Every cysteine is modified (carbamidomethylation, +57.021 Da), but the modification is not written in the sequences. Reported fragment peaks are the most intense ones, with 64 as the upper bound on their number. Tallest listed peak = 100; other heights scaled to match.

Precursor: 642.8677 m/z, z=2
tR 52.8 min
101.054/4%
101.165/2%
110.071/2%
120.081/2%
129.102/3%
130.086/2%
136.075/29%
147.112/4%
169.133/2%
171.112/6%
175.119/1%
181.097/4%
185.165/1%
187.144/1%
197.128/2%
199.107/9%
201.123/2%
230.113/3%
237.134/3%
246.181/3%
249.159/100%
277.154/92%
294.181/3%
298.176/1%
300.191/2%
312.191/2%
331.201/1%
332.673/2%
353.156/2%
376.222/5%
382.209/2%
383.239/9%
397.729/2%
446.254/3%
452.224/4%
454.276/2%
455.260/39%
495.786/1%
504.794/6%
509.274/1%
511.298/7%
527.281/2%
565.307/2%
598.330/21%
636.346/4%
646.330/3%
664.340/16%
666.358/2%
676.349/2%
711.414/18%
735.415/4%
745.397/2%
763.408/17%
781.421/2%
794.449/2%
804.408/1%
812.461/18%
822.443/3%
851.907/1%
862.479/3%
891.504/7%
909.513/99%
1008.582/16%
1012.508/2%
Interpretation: YIVPTISGAHVK
How sure: secure
Also possible: none close
Mods: none | Monoisotopic mass: 1283.7238 Da | Precursor error: -2.3 ppm | Intensity explained: 85% | Bonds covered: 10 of 11 | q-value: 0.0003 | Taxon: Segatella baroniae | Observed mass: 1283.721 Da
Identified fragments: imm(H) at 110.07 | y1-H2O at 129.10 | y1-NH3 at 130.09 | imm(Y) at 136.08 | y1 at 147.11 | internal VP-CO at 169.13 | internal PT-CO at 171.11 | internal PT-H2O at 181.10 | internal VP at 197.13 | internal PT at 199.11 | internal IS at 201.12 | internal HV at 237.13 | y2 at 246.18 | a2 at 249.16 | b2 at 277.15 | internal PTI-H2O at 294.18 | internal VPT at 298.18 | internal PTI at 312.19 | internal SGAH at 353.16 | b3 at 376.22 | y3 at 383.24 | y8-H2O 2+ at 397.73 | y9-H2O 2+ at 446.25 | y4 at 454.28 | y9 2+ at 455.26 | y10-H2O 2+ at 495.79 | y10 2+ at 504.79 | y5 at 511.30 | internal PTISGA at 527.28 | y6 at 598.33 | y7 at 711.41 | y8-H2O at 794.45 | y8 at 812.46 | y9-H2O at 891.50 | y9 at 909.51 | y10 at 1008.58

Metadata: The specimen is from Segatella baroniae B14. Sample conditions: strain: B14; material: cells; medium: M2-B. Proteolysis: trypsin. Spectra from Q Exactive HF, fragmentation method HCD.